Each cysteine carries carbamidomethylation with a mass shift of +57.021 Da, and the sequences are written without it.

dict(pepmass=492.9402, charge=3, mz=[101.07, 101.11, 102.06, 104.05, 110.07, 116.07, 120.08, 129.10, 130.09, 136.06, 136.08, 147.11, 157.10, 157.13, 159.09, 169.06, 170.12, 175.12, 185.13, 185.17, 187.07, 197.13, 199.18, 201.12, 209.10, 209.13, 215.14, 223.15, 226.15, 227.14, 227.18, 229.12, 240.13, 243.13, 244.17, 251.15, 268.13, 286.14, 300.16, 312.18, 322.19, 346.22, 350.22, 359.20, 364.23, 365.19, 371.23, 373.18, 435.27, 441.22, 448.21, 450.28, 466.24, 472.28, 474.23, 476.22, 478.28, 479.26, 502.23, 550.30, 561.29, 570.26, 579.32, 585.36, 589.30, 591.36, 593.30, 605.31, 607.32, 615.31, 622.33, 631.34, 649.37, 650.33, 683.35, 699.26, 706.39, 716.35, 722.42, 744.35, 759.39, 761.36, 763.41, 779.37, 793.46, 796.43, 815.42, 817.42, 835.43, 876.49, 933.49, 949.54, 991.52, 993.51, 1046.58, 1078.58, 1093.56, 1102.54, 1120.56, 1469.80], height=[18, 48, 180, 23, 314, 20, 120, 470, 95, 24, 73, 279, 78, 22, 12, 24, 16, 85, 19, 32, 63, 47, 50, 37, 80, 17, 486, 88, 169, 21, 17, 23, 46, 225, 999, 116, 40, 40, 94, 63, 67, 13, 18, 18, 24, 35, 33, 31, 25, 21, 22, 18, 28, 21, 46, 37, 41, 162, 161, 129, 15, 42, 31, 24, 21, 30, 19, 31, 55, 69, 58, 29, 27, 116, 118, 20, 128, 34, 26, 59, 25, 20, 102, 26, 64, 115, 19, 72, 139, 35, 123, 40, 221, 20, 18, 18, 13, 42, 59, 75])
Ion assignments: 244.17 is y2; 215.14 is a2; 129.10 is y1-H2O; 110.07 is H immonium; 147.11 is y1; 243.13 is b2; 102.06 is E immonium; 226.15 is y2-H2O; 479.26 is int HIID; 130.09 is y1-NH3; 300.16 is b3; 322.19 is int AHI; 793.46 is y7; 101.11 is K immonium; 286.14 is int EGV; 949.54 is y9; 268.13 is int EGV-H2O; 365.19 is int GVAH; 722.42 is y6; 435.27 is int AHII; 364.23 is int HII; 585.36 is y5; 472.28 is y4; 227.14 is y2-NH3; 1078.58 is y10; 359.20 is y3
Interpretation: LEGVEGVAHIIDPK
Probability correct: 0.99
Elemental formula: C66H109N17O21 | Precursor mass error: +0.3 ppm | Matched intensity: 51% | Bonds covered: 11 of 13 | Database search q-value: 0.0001 | Protein's organism: Homo sapiens | Order not fixed by the main ion series: L1-E2, G6-V7

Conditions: Organism of origin: Homo sapiens. Sample details: strain: MCF7; material: whole cell lysate; extract: affinity pull-down on immobilised UNC0965 (biotinylated UNC0638). enzyme=trypsin. Which instrument? Q Exactive. Multiply charged fragments may be listed at their singly charged m/z, since the data were charge-deconvoluted.